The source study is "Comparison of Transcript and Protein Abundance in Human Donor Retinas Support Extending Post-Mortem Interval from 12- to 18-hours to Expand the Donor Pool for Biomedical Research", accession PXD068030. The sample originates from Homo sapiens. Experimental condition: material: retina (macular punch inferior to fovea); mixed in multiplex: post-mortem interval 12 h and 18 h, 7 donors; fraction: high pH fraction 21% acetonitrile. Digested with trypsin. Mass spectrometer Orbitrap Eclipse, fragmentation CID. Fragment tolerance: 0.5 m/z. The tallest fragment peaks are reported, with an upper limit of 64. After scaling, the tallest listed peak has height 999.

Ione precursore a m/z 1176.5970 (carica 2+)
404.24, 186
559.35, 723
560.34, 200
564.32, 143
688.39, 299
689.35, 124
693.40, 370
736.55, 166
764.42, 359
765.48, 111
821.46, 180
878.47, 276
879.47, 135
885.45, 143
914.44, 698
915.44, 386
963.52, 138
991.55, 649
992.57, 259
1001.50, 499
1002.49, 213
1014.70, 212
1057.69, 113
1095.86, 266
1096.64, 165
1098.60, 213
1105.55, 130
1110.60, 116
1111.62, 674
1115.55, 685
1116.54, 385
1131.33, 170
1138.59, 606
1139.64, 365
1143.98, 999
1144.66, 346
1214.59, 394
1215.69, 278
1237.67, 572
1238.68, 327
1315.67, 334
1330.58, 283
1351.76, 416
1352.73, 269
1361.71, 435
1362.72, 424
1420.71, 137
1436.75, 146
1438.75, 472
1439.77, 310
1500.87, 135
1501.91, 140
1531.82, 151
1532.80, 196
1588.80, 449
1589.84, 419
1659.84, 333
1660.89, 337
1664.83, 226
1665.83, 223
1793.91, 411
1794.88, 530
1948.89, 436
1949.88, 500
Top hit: (tmtpro)-VC(cam)EAGGLFVNSPEEPSLSR 0.99
Chemical formula: C95[13C]7H163N25[15N]2O34S; Theoretical neutral mass: 2351.1752 Da; Precursor error: +1.8 ppm; Share of listed intensity explained: 79%; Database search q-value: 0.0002; Source protein: Bifunctional epoxide hydrolase 2 (EPHX2, P34913); Taxon: Homo sapiens; Measured neutral mass: 2351.179 Da; Order not fixed by the main ion series: P12-E13, P15-R19
Annotation:
404.24, 186 b1
559.35, 723 y5
560.34, 200 y5 M+1
564.32, 143 b2
688.39, 299 y6
689.35, 124 y6 M+1
693.40, 370 b3
736.55, 166 a4
764.42, 359 b4
765.48, 111 b4 M+1
821.46, 180 b5
878.47, 276 b6
879.47, 135 b6 M+1
885.45, 143 unassigned
914.44, 698 y8
915.44, 386 y8 M+1
963.52, 138 a7
991.55, 649 b7
992.57, 259 b7 M+1
1001.50, 499 y9
1002.49, 213 y9 M+1
1014.70, 212 unassigned
1057.69, 113 unassigned
1095.86, 266 unassigned
1096.64, 165 unassigned
1098.60, 213 y10-17
1105.55, 130 unassigned
1110.60, 116 a8
1111.62, 674 unassigned
1115.55, 685 y10
1116.54, 385 y10 M+1
1131.33, 170 unassigned
1138.59, 606 b8
1139.64, 365 b8 M+1
1143.98, 999 unassigned
1144.66, 346 unassigned
1214.59, 394 y11
1215.69, 278 y11 M+1
1237.67, 572 b9
1238.68, 327 b9 M+1
1315.67, 334 unassigned
1330.58, 283 unassigned
1351.76, 416 b10
1352.73, 269 b10 M+1
1361.71, 435 y12
1362.72, 424 y12 M+1
1420.71, 137 b11-18
1436.75, 146 unassigned
1438.75, 472 b11
1439.77, 310 b11 M+1
1500.87, 135 unassigned
1501.91, 140 unassigned
1531.82, 151 y14
1532.80, 196 unassigned
1588.80, 449 y15
1589.84, 419 y15 M+1
1659.84, 333 y16
1660.89, 337 y16 M+1
1664.83, 226 b13
1665.83, 223 b13 M+1
1793.91, 411 b14
1794.88, 530 b14 M+1
1948.89, 436 y18
1949.88, 500 y18 M+1